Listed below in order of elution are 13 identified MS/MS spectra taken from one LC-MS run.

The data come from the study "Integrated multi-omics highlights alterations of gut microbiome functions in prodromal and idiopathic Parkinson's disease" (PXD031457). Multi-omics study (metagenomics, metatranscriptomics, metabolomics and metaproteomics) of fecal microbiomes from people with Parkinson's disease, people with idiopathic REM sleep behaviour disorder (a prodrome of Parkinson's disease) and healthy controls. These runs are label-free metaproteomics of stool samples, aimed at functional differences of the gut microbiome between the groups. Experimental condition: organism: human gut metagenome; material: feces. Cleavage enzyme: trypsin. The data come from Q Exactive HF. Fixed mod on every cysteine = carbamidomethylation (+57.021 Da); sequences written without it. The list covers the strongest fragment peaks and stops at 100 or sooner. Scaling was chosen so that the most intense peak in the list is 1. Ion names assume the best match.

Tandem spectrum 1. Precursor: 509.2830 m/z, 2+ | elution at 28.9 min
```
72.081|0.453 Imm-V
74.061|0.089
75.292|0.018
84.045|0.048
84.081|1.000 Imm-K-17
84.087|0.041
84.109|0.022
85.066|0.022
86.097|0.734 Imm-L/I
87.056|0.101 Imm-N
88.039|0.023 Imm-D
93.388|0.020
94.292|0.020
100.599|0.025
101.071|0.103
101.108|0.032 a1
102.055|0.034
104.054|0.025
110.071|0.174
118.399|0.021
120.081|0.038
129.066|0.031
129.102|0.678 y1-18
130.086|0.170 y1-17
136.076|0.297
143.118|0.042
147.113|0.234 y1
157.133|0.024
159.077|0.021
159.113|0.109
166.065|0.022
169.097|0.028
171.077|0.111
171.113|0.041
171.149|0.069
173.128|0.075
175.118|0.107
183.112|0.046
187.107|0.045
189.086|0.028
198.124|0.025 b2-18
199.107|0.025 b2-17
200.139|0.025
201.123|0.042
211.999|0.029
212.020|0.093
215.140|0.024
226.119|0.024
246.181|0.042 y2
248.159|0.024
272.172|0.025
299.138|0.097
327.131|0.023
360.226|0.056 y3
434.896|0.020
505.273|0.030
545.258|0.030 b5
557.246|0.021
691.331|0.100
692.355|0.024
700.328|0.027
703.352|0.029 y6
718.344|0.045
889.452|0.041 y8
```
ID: KSVDDINVK, 99%
Monoisotopic mass: 1016.5502 Da | Mass error: +1.2 ppm | Share of listed intensity explained: 60% | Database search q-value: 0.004 | Measured neutral mass: 1016.551 Da

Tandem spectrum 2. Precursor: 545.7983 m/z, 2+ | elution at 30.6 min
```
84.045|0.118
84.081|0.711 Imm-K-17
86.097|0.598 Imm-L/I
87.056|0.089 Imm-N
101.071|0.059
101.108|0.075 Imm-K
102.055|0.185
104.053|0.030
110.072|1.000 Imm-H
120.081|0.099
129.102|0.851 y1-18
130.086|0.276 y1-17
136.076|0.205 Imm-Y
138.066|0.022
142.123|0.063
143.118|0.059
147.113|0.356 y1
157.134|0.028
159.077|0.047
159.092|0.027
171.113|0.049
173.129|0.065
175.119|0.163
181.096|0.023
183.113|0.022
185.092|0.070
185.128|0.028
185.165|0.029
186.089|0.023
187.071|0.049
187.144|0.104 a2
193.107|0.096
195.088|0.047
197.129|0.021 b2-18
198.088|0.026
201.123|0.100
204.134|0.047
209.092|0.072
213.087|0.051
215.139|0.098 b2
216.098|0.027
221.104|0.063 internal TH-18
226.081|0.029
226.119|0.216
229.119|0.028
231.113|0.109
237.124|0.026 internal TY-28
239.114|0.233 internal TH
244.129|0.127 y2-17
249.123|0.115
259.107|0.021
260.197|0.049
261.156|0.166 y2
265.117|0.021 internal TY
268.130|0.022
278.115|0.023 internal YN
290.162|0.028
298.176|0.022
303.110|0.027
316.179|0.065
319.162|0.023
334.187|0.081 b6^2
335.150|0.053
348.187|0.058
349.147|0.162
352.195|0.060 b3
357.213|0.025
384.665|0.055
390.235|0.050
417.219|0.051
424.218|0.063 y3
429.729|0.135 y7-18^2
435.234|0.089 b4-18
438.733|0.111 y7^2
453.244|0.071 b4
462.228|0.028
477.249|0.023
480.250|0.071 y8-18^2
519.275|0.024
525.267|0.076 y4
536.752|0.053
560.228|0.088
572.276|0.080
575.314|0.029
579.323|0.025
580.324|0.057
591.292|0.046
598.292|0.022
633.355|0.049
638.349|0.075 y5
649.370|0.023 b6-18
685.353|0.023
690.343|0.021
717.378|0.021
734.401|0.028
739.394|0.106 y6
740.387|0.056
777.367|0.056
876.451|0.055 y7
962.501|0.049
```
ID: LTHTLTYNK, 99%
Monoisotopic mass: 1089.5819 Da | Mass error: +0.2 ppm | Share of listed intensity explained: 62% | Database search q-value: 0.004 | Measured neutral mass: 1089.582 Da

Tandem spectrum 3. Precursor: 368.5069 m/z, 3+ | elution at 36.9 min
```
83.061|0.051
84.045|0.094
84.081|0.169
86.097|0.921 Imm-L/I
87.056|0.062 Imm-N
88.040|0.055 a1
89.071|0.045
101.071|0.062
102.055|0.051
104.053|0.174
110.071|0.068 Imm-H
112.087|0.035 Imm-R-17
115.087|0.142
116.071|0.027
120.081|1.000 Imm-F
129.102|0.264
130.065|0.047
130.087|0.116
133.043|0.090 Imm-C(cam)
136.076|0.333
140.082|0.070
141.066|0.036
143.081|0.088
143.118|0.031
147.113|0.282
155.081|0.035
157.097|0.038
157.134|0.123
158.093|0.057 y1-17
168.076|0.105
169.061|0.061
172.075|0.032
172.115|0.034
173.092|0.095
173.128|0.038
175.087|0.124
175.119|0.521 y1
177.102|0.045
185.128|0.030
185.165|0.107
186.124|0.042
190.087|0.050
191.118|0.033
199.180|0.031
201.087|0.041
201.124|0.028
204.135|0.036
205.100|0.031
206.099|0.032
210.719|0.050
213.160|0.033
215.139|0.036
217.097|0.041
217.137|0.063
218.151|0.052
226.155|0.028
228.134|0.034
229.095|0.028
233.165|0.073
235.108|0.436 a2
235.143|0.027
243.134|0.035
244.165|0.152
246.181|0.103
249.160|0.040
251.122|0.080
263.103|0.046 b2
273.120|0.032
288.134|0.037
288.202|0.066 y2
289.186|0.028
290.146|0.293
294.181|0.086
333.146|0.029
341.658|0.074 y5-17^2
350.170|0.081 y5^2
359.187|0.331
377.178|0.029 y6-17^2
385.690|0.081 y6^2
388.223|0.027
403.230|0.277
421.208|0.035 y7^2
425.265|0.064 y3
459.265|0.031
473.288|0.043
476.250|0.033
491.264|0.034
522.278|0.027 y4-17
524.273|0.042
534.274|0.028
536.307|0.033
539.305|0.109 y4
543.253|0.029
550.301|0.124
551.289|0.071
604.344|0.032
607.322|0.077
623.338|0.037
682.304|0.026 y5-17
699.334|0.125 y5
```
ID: DFAACNHLR, 99%
Monoisotopic mass: 1102.4978 Da | Mass error: +1.0 ppm | Share of listed intensity explained: 40% | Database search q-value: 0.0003 | Measured neutral mass: 1102.499 Da

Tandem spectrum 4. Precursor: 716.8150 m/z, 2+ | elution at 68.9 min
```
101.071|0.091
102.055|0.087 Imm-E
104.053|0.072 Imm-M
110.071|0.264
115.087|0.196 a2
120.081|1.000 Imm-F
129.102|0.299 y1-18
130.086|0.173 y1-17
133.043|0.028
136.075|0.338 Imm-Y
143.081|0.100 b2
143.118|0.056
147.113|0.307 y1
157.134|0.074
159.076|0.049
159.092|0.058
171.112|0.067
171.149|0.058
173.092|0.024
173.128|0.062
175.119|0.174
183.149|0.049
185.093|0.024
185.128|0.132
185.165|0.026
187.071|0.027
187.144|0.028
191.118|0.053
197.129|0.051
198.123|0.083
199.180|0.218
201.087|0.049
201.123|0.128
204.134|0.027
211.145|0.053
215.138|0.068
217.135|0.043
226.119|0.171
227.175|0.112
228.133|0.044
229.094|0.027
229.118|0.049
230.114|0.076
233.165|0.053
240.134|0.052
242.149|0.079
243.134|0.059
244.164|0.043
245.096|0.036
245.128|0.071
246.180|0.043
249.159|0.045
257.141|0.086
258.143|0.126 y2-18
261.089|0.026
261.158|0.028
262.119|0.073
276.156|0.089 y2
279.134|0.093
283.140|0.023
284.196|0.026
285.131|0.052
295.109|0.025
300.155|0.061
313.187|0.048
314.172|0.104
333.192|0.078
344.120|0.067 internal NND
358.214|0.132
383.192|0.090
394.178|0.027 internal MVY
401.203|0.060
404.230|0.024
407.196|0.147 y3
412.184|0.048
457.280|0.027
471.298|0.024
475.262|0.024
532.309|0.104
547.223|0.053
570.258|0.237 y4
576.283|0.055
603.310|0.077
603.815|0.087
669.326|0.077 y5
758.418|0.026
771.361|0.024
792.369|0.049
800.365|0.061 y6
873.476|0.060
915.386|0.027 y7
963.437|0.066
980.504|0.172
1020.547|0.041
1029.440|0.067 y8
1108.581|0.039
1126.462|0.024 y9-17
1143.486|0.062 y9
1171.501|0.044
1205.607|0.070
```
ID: AAFNNDMVYMEK, 99%
Monoisotopic mass: 1431.6163 Da | Mass error: -0.6 ppm | Share of listed intensity explained: 41% | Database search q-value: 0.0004 | Measured neutral mass: 1431.615 Da

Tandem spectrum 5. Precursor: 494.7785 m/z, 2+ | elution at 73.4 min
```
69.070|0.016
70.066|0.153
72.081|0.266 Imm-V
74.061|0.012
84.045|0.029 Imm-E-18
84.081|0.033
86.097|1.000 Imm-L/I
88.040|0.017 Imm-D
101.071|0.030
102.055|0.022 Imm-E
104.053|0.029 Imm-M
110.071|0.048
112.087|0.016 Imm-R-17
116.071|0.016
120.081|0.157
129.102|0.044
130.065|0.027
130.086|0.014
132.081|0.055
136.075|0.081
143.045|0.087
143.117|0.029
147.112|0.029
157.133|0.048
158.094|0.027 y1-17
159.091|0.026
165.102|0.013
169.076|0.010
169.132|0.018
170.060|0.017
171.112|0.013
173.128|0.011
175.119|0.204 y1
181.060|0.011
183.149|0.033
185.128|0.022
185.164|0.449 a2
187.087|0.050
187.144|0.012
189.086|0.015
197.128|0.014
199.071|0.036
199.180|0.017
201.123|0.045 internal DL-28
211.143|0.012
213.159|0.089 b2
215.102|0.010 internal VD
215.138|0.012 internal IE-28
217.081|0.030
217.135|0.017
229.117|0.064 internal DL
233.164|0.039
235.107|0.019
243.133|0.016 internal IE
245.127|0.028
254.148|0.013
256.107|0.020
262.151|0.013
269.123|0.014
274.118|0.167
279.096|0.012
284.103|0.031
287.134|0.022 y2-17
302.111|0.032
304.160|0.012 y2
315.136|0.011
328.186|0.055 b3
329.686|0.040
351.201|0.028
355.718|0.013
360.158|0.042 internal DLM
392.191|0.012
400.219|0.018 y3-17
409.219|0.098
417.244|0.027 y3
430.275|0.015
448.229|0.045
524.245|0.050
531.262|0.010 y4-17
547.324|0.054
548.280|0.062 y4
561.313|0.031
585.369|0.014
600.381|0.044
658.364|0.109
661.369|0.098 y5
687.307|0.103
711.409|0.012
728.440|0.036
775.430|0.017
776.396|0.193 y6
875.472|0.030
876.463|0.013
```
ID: LVDLMIER, 99%
Monoisotopic mass: 987.5423 Da | Mass error: +0.1 ppm | Share of listed intensity explained: 54% | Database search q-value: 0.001 | Measured neutral mass: 987.542 Da

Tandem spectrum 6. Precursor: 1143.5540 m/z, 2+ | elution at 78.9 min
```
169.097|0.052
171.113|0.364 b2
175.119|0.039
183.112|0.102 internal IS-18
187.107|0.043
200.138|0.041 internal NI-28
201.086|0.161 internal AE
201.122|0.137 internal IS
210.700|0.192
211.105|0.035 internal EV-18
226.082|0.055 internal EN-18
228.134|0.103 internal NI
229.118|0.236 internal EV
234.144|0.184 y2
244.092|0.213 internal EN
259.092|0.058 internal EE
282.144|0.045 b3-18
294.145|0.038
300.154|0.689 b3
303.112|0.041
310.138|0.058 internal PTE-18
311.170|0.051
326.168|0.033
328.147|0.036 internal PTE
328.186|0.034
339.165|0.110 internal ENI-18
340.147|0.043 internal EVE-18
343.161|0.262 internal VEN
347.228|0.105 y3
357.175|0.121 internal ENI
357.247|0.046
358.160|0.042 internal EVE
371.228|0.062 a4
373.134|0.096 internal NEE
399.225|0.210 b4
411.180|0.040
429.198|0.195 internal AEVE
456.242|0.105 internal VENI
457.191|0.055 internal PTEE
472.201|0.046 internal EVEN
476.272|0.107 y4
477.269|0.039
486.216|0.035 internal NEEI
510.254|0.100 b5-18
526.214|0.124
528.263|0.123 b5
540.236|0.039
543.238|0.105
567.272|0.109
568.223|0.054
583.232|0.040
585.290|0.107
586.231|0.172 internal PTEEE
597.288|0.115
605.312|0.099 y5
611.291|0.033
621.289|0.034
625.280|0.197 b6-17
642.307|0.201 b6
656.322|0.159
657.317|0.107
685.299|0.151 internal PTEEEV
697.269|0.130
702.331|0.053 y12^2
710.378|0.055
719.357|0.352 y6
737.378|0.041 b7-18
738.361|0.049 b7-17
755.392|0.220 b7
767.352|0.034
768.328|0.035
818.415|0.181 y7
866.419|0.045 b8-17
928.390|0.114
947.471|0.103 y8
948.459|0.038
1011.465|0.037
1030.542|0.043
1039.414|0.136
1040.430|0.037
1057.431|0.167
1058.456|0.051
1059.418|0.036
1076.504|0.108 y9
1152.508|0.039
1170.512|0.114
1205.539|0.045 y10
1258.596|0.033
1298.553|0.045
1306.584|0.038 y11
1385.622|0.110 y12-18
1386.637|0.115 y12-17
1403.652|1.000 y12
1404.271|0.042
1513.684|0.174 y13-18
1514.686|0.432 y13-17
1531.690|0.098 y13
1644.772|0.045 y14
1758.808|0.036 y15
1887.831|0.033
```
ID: VAEVENIQPTEEEVNEEISK, 99%
Monoisotopic mass: 2285.0911 Da | Mass error: +1.0 ppm | Share of listed intensity explained: 74% | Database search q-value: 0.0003 | Measured neutral mass: 2285.093 Da

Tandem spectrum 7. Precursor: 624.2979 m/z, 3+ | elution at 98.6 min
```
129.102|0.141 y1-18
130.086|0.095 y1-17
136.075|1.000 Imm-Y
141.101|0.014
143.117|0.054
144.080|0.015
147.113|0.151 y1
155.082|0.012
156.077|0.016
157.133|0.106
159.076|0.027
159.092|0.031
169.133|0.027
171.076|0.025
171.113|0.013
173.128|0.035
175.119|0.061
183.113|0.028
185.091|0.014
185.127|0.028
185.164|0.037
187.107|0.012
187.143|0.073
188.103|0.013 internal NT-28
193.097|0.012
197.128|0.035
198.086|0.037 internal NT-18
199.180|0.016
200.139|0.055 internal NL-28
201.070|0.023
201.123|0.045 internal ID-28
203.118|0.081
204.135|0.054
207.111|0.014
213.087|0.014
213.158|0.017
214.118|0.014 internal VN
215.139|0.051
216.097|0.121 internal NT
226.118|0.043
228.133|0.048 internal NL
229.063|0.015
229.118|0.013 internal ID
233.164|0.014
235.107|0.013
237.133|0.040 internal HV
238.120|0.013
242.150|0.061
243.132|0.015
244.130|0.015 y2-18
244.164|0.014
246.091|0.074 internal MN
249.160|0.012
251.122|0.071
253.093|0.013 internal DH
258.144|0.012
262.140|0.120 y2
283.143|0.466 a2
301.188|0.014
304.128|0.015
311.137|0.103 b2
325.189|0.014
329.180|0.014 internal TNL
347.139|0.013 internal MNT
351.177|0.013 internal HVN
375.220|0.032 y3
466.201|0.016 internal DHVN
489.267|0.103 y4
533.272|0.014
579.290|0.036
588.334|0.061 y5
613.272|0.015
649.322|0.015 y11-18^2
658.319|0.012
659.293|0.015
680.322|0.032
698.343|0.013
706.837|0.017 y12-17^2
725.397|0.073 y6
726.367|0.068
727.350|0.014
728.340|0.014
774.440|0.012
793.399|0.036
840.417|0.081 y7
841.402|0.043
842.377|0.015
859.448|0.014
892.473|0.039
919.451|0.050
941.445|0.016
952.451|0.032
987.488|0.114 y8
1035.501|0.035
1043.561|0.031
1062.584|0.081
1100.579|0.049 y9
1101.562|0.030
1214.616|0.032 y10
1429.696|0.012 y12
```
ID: YFMNTNLFDHVNIDK, 99%
Monoisotopic mass: 1869.8720 Da | Mass error: -0.1 ppm | Share of listed intensity explained: 62% | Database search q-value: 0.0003 | Measured neutral mass: 1869.872 Da

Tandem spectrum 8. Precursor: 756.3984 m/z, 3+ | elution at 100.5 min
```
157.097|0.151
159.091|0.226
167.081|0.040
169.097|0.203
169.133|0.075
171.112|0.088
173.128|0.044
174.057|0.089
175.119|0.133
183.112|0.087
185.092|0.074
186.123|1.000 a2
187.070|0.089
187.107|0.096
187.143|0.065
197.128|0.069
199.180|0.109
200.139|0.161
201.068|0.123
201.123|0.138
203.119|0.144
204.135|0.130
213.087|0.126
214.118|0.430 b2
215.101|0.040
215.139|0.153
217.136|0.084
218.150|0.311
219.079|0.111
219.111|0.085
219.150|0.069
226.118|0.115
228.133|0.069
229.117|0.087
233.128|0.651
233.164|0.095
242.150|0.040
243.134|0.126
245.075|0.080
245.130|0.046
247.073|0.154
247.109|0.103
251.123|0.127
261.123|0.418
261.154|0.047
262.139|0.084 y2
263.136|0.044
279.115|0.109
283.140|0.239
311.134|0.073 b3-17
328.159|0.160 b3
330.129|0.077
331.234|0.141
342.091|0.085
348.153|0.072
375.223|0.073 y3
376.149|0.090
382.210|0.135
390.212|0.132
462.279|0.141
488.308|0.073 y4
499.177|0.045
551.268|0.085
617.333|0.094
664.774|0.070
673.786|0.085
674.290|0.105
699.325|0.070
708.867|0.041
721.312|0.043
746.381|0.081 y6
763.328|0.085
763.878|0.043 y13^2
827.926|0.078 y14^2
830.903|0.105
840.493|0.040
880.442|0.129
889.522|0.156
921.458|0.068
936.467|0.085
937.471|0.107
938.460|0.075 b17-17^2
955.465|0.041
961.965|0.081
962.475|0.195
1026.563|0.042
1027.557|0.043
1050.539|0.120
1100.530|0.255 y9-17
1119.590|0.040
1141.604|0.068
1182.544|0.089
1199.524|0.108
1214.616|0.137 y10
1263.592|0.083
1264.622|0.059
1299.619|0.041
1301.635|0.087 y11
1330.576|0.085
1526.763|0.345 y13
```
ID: NVNVSVKPQSPEELEELLDK, 99%
Monoisotopic mass: 2266.1693 Da | Mass error: +1.8 ppm | Share of listed intensity explained: 24% | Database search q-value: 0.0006 | Measured neutral mass: 2266.173 Da

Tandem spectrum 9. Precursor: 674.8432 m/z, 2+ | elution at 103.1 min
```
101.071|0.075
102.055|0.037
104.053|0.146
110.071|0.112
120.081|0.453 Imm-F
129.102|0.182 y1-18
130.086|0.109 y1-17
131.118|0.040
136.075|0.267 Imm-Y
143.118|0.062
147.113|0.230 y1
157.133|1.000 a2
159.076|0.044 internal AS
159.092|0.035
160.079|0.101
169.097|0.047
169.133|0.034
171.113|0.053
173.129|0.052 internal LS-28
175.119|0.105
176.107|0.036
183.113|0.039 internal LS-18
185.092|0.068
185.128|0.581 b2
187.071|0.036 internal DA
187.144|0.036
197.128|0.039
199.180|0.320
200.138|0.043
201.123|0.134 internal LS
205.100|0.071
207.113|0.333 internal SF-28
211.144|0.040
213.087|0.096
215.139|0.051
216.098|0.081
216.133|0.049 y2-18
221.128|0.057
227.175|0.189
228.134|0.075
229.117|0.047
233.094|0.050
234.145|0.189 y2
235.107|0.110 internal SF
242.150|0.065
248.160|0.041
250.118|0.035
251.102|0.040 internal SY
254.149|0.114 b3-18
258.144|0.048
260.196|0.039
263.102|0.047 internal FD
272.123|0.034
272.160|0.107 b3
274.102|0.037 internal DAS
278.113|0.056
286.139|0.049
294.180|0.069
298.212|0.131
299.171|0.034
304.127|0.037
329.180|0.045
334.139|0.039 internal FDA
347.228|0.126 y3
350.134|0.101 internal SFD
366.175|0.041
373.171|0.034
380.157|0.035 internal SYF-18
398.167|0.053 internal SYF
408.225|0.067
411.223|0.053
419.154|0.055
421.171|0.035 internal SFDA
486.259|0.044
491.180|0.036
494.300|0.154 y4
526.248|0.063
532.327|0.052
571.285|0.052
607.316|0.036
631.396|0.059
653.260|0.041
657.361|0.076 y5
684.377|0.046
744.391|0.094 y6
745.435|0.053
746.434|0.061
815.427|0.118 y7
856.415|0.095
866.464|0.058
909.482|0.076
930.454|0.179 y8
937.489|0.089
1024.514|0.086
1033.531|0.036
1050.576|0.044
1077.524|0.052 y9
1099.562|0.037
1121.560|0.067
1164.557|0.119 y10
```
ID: ALSFDASYFLSK, 99%
Monoisotopic mass: 1347.6711 Da | Mass error: +0.6 ppm | Share of listed intensity explained: 56% | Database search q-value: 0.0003 | Measured neutral mass: 1347.672 Da

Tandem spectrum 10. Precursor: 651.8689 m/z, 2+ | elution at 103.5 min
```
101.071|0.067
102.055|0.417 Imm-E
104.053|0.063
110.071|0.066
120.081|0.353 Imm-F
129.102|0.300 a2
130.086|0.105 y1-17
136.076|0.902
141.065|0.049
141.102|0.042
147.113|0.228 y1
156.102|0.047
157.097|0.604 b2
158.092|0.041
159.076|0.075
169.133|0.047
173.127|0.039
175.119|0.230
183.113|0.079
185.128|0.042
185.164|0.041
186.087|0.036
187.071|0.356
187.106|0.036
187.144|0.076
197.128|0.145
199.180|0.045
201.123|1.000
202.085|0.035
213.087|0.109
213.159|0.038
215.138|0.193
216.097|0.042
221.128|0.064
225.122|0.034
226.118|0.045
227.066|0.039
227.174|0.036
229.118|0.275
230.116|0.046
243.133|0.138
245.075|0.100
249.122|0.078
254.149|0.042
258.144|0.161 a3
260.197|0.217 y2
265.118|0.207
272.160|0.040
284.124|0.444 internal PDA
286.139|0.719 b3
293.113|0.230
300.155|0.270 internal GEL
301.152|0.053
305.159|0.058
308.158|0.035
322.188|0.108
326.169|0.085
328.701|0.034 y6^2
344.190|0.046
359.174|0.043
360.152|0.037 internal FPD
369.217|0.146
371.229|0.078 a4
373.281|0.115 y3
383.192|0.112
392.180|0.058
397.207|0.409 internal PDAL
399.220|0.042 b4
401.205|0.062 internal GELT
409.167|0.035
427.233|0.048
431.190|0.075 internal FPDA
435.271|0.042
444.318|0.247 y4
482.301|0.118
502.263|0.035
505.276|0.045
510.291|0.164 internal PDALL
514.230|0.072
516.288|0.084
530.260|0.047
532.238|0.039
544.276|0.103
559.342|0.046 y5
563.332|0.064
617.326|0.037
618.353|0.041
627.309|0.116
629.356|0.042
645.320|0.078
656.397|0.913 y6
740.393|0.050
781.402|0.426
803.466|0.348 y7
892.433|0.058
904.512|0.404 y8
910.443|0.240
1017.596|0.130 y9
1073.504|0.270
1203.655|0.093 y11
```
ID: VGELTFPDALLK, 99%
Monoisotopic mass: 1301.7231 Da | Mass error: +0.1 ppm | Share of listed intensity explained: 46% | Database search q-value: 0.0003 | Measured neutral mass: 1301.723 Da

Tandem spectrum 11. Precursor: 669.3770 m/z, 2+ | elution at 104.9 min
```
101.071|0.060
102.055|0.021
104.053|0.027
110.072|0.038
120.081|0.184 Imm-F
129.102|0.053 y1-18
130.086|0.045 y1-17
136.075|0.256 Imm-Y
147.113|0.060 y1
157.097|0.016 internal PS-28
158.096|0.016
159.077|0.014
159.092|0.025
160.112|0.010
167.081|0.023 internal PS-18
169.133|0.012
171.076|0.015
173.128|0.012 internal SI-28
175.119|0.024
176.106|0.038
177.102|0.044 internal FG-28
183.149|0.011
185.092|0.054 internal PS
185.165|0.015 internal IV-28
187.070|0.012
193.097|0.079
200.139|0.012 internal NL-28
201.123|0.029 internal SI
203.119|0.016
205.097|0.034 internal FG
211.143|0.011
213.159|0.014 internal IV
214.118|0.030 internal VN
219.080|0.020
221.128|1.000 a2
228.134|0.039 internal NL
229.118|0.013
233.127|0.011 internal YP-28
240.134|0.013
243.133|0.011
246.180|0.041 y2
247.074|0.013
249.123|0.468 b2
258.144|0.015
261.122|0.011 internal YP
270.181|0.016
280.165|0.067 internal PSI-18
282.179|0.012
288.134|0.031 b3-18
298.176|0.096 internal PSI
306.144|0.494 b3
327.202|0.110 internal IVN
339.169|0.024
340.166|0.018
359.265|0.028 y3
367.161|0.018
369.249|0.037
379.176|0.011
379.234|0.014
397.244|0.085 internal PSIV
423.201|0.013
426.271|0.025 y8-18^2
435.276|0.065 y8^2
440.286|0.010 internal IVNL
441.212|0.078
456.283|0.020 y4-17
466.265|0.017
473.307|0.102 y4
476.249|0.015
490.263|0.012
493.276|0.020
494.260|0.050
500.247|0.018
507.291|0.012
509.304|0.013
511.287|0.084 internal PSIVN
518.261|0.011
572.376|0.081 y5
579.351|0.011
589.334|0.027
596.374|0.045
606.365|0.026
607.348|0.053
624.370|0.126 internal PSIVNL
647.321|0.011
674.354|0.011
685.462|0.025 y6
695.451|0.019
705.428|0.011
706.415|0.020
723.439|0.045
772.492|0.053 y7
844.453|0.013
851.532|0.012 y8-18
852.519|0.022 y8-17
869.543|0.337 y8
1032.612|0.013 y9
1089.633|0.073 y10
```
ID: TFGYPSIVNLVK, 99%
Monoisotopic mass: 1336.7391 Da | Mass error: +0.3 ppm | Share of listed intensity explained: 78% | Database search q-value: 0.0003 | Measured neutral mass: 1336.739 Da

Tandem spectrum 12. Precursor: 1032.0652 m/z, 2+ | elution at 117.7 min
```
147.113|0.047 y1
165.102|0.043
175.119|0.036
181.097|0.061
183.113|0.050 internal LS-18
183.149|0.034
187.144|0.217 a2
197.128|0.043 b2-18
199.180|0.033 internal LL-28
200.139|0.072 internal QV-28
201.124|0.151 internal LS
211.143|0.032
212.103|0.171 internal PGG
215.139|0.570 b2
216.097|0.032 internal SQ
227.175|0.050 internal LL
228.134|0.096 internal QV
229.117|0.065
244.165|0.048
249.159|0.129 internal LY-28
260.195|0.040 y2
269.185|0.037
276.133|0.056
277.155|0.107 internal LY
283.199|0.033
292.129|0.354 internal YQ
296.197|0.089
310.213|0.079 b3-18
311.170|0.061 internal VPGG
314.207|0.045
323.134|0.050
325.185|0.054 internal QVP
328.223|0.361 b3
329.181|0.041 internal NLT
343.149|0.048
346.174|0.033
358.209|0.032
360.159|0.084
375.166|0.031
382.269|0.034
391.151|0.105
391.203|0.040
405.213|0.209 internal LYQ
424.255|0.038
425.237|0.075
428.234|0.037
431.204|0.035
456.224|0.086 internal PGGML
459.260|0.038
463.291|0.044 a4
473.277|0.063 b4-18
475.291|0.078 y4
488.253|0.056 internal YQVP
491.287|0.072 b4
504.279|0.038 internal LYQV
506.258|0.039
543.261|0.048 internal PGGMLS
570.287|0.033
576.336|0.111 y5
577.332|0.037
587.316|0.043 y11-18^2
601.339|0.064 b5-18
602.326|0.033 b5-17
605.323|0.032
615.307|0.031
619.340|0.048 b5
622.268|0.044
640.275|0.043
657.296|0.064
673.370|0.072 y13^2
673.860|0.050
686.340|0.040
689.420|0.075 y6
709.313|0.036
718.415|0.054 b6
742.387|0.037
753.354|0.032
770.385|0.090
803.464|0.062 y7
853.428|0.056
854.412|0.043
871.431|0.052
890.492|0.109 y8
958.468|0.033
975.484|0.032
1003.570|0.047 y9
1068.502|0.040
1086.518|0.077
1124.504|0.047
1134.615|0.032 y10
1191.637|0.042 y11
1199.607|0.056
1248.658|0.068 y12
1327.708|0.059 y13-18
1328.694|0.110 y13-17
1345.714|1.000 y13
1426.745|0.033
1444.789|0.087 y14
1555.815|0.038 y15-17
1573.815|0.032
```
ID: TLLYQVPGGMLSNLTSQLK, 99%
Monoisotopic mass: 2062.1133 Da | Mass error: +1.3 ppm | Share of listed intensity explained: 70% | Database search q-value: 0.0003 | Measured neutral mass: 2062.116 Da

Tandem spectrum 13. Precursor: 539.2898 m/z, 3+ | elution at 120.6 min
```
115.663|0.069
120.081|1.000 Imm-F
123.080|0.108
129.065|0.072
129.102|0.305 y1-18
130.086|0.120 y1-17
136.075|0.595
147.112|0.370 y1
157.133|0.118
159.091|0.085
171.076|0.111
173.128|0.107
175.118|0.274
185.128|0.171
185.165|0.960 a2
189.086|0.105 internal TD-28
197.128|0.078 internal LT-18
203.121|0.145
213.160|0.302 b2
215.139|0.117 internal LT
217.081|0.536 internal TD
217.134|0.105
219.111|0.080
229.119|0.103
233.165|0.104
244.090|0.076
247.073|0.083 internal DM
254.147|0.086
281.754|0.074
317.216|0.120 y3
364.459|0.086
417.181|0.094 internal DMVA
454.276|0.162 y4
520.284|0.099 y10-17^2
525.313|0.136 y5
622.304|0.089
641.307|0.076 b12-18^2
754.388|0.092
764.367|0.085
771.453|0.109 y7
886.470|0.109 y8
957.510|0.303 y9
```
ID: VLTDMVADFVAHIGK, 99%
Monoisotopic mass: 1614.8440 Da | Mass error: +2.2 ppm | Share of listed intensity explained: 65% | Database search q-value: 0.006 | Measured neutral mass: 1614.848 Da